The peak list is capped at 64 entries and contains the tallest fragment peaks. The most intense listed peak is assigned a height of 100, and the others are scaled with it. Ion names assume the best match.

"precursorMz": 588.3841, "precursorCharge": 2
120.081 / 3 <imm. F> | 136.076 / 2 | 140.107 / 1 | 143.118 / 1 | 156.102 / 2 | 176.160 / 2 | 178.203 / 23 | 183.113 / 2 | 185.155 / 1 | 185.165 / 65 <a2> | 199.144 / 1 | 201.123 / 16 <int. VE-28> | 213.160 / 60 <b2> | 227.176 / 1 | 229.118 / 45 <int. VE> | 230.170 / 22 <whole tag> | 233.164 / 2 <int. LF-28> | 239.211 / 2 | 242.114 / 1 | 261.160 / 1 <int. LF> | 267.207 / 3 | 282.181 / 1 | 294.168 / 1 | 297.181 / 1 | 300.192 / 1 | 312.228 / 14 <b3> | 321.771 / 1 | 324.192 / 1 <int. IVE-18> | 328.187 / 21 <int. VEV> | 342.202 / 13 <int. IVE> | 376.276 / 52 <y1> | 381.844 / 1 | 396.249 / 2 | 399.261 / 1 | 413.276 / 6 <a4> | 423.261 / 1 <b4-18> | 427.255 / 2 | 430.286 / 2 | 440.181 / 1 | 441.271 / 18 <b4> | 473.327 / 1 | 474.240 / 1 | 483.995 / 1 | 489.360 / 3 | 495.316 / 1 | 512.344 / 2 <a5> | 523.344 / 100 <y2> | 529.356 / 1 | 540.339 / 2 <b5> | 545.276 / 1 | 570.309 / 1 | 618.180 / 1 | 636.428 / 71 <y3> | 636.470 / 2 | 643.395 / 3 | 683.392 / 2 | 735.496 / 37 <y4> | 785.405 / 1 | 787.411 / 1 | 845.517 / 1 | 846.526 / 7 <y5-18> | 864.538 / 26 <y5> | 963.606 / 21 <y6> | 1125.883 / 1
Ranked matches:
- VIVEVLFK(tmt) (confidence 99%)
Elemental formula: C55[13C]4H99N10[15N]O13
Calculated mass: 1174.7528 Da
Error: +0.7 ppm
Backbone bonds with an ion: 6 of 7
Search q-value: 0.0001
Protein: Acyl-coenzyme A synthetase ACSM1, mitochondrial (Acsm1, Q91VA0)
Measured neutral mass: 1174.754 Da
Stretches of unproven order: V1-I2

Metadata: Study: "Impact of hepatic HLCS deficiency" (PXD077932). The material is from Mus musculus. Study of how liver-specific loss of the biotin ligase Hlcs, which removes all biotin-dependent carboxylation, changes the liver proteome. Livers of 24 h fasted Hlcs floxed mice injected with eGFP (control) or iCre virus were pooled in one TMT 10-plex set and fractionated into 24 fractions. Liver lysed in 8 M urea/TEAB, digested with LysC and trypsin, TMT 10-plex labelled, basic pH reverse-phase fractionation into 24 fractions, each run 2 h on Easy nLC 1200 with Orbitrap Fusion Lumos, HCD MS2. Protein digestion was performed with trypsin. Mass spectrometer: Orbitrap Fusion Lumos. Fragmentation method: HCD.